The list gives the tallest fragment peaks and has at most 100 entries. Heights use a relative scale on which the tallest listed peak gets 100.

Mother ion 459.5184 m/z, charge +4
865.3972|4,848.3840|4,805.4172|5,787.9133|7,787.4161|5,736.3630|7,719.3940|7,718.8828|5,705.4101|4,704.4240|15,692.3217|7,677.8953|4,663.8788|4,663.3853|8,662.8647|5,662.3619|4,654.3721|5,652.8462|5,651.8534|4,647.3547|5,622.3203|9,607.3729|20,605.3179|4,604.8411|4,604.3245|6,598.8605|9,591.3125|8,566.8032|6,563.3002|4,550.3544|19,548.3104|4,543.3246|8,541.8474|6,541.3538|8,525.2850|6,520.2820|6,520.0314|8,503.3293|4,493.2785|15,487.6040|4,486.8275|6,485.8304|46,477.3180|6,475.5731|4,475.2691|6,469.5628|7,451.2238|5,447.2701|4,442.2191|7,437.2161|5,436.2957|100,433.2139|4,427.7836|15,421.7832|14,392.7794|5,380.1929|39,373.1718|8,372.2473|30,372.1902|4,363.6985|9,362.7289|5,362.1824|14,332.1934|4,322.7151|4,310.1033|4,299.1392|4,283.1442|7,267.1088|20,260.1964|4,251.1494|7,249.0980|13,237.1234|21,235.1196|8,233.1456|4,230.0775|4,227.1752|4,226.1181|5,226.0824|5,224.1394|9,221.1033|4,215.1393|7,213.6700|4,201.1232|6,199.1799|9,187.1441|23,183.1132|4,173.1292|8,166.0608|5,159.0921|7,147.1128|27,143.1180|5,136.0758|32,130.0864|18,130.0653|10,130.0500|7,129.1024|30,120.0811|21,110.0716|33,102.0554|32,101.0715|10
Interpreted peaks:
  147.1128 y1
  392.7794 y6^2+
  436.2957 y7^2+
  485.8304 y8^2+
  550.3544 y9^2+
  607.3729 y10^2+
  267.1088 b2
  380.1929 b3
  493.2785 b4
  622.3203 b5
  736.3630 b6
  129.1024 y1-H2O
  130.0864 y1-NH3
  541.3538 y4-NH3
  427.7836 y7-NH3^2+
  477.3180 y8-NH3^2+
  598.8605 y10-NH3^2+
  663.3853 y11-NH3^2+
  249.0980 b2-H2O
  362.1824 b3-H2O
  475.2691 b4-H2O
  848.3840 b7-NH3
  102.0554 a1
  173.1292 int. SI-CO
  183.1132 int. SI-H2O
  199.1799 int. LI-CO
  201.1232 int. SI
  227.1752 int. LI
  251.1494 int. HL
  110.0716 immonium H
Peptide call: EHLIENEVSILRRVK
How sure: high, 99%
Competing matches: -
Calculated monoisotopic mass: 1834.0425 Da
Intensity explained: 52%
Bond coverage: 9 of 14
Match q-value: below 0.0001
Source protein: Serine/threonine-protein kinase DCLK2 (Dclk2, Q6PGN3)
Location: 433-447
Measured neutral mass: 1834.044 Da

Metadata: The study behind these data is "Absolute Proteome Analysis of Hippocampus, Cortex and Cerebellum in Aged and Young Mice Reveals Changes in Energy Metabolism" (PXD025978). Material from Mus musculus was analysed. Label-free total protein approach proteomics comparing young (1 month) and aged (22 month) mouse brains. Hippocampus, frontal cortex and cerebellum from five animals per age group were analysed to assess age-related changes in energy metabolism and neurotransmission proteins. Sample details: strain: C57BL/10J; extract: SDS lysate, MED FASP LysC and trypsin digest. Cleaved with trypsin. Acquisition: HCD on Q Exactive HF.